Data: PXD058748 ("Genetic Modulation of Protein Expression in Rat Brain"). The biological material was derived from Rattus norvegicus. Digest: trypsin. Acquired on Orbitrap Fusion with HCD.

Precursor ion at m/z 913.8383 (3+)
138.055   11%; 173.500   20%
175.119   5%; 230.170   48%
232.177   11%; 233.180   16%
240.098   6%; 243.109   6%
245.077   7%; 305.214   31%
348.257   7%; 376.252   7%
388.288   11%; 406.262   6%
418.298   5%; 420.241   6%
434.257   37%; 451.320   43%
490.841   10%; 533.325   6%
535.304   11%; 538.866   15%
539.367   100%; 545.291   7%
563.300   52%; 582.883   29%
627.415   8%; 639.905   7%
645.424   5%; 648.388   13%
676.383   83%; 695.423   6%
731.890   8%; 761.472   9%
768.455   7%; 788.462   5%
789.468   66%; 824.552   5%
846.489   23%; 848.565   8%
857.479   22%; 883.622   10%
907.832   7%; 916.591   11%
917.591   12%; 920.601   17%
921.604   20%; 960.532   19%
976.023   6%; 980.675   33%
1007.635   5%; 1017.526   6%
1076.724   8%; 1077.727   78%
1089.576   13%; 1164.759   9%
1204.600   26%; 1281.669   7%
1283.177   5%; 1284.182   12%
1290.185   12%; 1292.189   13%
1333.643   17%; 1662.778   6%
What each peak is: 451.32 is y1, 883.62 is y2, 980.68 is y3, 490.84 is y3^2, 1077.73 is y4, 539.37 is y4^2, 1164.76 is y5, 582.88 is y5^2, 639.91 is y6^2, 768.46 is y8^2, 976.02 is y12^2, 434.26 is b1, 563.30 is b2, 676.38 is b3, 789.47 is b4, 846.49 is b5, 960.53 is b6, 1089.58 is b7, 1204.60 is b8, 1333.64 is b9, 1662.78 is b12, 695.42 is y7-NH3^2, 545.29 is b2-H2O, 406.26 is a1, 535.30 is a2, 648.39 is a3, 761.47 is a4, 907.83 is parent-H2O^3, 243.11 is int(QN), 245.08 is int(ED), 627.42 is int(PPK(+304.21)), 305.21 is cleaved tag
Top candidate: (+304.21)-EELLGNEDEQNSPPK(+304.21)K(+304.21)
Assignment confidence: 99%
PTMs: a TMTpro tag on the N-terminus, a TMTpro tag on K15 and a TMTpro tag on K16; Precursor error: +0.8 ppm; Intensity explained: 69%; Backbone bonds with an ion: 15 of 15; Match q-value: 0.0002; Protein: Sister chromatid cohesion protein PDS5 homolog B (Pds5b, Q6TRW4); Location: 1272-1287; Organism: Rattus norvegicus; Observed mass: 2738.493 Da; Residues whose order the peaks leave open: none